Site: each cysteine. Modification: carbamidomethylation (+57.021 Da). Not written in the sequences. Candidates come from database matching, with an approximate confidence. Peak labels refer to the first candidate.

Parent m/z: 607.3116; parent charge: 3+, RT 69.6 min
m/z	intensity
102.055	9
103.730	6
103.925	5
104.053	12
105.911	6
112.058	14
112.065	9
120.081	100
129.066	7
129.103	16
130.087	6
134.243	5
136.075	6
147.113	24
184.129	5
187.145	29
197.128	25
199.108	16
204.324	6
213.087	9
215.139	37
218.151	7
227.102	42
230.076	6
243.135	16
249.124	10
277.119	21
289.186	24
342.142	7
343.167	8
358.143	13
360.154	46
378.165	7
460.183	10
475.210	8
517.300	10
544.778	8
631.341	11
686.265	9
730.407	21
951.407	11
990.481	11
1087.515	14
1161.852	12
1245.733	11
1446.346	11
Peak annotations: 120.081 [Imm-F]; 360.154 [internal FET-H2O]; 227.102 [internal PE]; 215.139 [a2]; 289.186 [y3]; 147.113 [y1]; 277.119 [internal FE]; 730.407 [y7]; 129.103 [y1-H2O]; 243.135 [b2]; 199.108 [internal PE-CO]; 358.143 [internal PEM]; 104.053 [Imm-M]; 631.341 [y6]; 990.481 [y9]; 460.183 [internal MVND]; 517.300 [y5]; 249.124 [internal FE-CO]; 102.055 [a1]; 218.151 [y2]; 378.165 [internal FET]; 130.087 [y1-NH3]; 230.076 [internal ND]
Peptide call: EIFETLPEMVNDIAAK (confidence 99%)
PTMs: none | Calculated mass: 1818.9074 Da | Mass error: +3.1 ppm | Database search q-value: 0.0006 | Protein match: Electron transfer flavoprotein-quinoneoxidoreductase ydiS (TPE_1241, S6A3N8) | Observed mass: 1818.913 Da | Order not shown by the fragments: E1-I2, F3-P7, E8-M9, D12-I13

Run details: The sample: organism: Treponema pedis; material: cell pellet. Proteins were cut into peptides with trypsin. The experiment used Q Exactive as its mass spectrometer.